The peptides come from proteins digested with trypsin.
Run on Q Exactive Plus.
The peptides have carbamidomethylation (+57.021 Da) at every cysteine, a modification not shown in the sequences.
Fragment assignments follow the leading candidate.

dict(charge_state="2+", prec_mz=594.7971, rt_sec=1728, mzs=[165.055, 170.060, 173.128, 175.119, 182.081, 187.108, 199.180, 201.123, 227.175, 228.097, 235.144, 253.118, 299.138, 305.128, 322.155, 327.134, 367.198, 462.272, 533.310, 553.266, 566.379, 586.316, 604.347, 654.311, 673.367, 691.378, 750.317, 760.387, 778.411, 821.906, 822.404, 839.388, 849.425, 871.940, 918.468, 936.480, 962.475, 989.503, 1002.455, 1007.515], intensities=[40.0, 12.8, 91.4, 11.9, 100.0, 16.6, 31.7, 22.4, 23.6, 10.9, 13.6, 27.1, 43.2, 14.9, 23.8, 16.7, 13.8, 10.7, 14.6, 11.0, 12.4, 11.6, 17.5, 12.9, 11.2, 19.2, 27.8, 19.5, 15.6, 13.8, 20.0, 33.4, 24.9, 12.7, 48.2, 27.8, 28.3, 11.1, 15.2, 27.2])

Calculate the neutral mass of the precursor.
In daltons, 1187.580, from (m/z − 1.00728) × 2.

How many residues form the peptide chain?
12 residues.

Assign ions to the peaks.
y1 (182.081) | y2 (253.118) | b4 (462.272) | b5 (533.310) | b6 (604.347) | b7 (691.378) | b8 (778.411) | b10 (936.480) | b11 (1007.515) | y9-H2O (822.404) | b7-H2O (673.367) | b10-H2O (918.468) | b11-H2O (989.503)

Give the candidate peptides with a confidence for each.
1. KGYLAASSASAY, probability 0.99

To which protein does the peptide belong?
Enoyl-[acyl-carrier-protein] reductase (NADH) (PTTT1_LOCUS28402, A0A8J9S8F9), residues 144 to 155.

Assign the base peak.
The peak at m/z 182.081 is assigned to y1, which represents the last residue (Y), charge 1+.